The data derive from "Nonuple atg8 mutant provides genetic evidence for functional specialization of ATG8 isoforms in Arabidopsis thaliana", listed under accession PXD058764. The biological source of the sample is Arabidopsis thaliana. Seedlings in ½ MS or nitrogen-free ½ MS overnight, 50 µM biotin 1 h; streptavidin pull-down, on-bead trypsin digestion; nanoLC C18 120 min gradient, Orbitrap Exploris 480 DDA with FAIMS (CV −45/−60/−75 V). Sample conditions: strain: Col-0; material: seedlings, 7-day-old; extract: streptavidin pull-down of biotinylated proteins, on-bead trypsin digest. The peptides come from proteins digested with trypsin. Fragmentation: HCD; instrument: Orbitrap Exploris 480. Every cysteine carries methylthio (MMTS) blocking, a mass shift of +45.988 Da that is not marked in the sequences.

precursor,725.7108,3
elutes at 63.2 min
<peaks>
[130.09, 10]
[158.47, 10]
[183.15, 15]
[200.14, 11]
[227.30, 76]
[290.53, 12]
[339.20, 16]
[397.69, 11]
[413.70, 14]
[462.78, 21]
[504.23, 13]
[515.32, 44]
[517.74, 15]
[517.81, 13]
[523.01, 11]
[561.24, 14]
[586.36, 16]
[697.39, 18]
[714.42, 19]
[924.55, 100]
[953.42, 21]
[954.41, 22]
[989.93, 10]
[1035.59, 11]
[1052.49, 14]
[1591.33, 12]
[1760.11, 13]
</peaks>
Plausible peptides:
  EPHQSPYNVAQPLQAPIGTK, probability 90%
PTMs: none
Calculated monoisotopic mass: 2174.1120 Da
Explained intensity: 59%
Measured neutral mass: 2174.111 Da
Fragment annotation:
515.32: y5
586.36: y6
714.42: y7
924.55: y9
462.78: y9++
953.42: b8
1052.49: b9
130.09: y1-NH3
697.39: y7-NH3
1035.59: y10-NH3
517.81: y10-H2O++
561.24: b5-H2O
517.74: b9-H2O++
339.20: internal QPL